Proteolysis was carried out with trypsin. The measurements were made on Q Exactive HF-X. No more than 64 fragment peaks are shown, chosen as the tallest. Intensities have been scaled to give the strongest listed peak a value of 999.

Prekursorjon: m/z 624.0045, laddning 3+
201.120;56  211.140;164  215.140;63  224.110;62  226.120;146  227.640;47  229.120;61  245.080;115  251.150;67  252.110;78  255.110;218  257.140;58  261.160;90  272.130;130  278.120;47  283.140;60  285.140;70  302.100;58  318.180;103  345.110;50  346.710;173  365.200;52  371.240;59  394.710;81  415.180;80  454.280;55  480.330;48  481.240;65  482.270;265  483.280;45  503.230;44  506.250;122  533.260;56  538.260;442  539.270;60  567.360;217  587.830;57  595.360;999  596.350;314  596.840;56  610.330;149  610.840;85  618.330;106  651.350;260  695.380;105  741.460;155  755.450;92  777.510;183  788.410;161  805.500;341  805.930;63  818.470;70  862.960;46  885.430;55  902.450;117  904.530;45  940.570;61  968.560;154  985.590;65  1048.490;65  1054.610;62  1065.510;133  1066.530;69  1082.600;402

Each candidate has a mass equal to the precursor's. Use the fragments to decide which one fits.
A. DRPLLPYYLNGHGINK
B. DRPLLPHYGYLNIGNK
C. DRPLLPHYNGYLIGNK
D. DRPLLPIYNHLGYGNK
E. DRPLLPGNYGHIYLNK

Best fit: D

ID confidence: 0.99
Assignments:
595.360  b_5
538.260  y_5
1082.600  b_9
805.500  b_7
482.270  b_4
651.350  y_6
255.110  b_2-NH3
567.360  a_5
346.710  b_6(2+)
788.410  y_7
968.560  b_8
610.330  b_10(2+)
1065.510  y_9
272.130  b_2
902.450  y_8
618.330  precursor-NH3(3+)
695.380  b_12(2+)
318.180  y_3
261.160  y_2
394.710  y_7(2+)
252.110  internal NH
251.150  internal HL
1048.490  y_9-NH3
481.240  y_4
1054.610  a_9
940.570  a_8
533.260  y_9(2+)
454.280  a_4
885.430  y_8-NH3
480.330  internal RPLL